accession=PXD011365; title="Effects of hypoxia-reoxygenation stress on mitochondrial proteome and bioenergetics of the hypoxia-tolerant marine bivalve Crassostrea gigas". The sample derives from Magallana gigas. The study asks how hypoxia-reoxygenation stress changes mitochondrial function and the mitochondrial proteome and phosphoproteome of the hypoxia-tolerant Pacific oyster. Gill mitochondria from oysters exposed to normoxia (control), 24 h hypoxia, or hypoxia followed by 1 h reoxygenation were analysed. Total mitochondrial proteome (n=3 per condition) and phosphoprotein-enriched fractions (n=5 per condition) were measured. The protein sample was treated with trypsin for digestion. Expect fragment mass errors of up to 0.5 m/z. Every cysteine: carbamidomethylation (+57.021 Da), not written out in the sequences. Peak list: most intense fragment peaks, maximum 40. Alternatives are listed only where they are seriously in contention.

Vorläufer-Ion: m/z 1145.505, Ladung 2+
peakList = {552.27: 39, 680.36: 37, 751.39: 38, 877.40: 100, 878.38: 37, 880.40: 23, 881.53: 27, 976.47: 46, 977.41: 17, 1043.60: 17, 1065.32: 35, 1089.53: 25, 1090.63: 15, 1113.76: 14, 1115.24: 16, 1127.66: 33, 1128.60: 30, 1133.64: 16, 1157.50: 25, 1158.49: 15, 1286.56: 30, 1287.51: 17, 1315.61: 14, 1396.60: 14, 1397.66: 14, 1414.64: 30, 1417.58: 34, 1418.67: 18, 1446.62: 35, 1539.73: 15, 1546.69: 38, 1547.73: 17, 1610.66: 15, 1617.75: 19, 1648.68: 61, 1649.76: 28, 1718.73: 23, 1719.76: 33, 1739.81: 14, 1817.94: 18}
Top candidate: VCNVVTAEMENYEAGAYVDR (secure)
Modifications: only the fixed ones | Elemental formula: C96H148N26O35S2 | Calculated monoisotopic mass: 2289.0042 Da | Share of listed intensity explained: 46% | Backbone bonds with an ion: 12 of 19 | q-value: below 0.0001 | Precursor neutral mass: 2288.995 Da | Order not fixed by the main ion series: V1-V4, G15-A16, Y17-R20
Identified fragments: {"552.27": "y4", "680.36": "y6", "751.39": "y7", "880.40": "y8", "976.47": "a9", "1043.60": "y9", "1133.64": "b10", "1157.50": "y10", "1158.49": "y10 M+1", "1286.56": "y11", "1287.51": "y11 M+1", "1417.58": "y12", "1418.67": "y12 M+1", "1539.73": "b13", "1546.69": "y13", "1547.73": "y13 M+1", "1610.66": "b14", "1617.75": "y14", "1718.73": "y15", "1817.94": "y16"}